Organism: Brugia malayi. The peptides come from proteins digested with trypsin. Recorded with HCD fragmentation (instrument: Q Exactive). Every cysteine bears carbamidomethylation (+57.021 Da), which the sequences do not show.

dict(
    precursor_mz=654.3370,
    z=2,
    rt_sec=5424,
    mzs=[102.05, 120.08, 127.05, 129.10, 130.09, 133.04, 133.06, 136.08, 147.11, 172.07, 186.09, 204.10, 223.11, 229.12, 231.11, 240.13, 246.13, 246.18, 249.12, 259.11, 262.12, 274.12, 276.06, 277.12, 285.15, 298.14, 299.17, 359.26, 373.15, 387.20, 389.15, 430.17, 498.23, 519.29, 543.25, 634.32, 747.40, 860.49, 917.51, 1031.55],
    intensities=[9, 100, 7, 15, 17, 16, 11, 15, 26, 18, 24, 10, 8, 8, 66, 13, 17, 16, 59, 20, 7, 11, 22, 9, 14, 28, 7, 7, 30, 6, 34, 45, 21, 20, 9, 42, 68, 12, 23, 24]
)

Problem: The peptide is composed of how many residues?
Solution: Residues: 11.

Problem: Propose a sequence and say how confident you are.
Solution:
  EFNGLIDCLVK (almost certain)

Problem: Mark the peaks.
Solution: {"120.08": "imm(F)", "747.40": "y6", "249.12": "a2", "430.17": "b4-H2O", "634.32": "y5", "389.15": "internal IDC", "373.15": "b3-H2O", "147.11": "y1", "1031.55": "y9", "917.51": "y8", "276.06": "internal DC", "259.11": "b2-H2O", "519.29": "y4", "172.07": "internal NG", "130.09": "y1-NH3", "246.13": "internal CL-CO", "133.04": "imm(C(cam))", "246.18": "y2", "129.10": "y1-H2O", "285.15": "internal NGL", "860.49": "y7", "274.12": "internal CL", "543.25": "b5-H2O", "102.05": "a1", "277.12": "b2", "229.12": "internal ID", "359.26": "y3", "262.12": "internal FN"}

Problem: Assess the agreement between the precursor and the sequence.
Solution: Against the calculated m/z of 654.3368, the error is +0.2 ppm.

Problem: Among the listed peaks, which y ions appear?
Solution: y1, y2, y3, y4, y5, y6, y7, y8 and y9.

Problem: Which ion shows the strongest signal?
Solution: You are looking at imm(F) at m/z 120.08, which corresponds to the immonium ion of phenylalanine.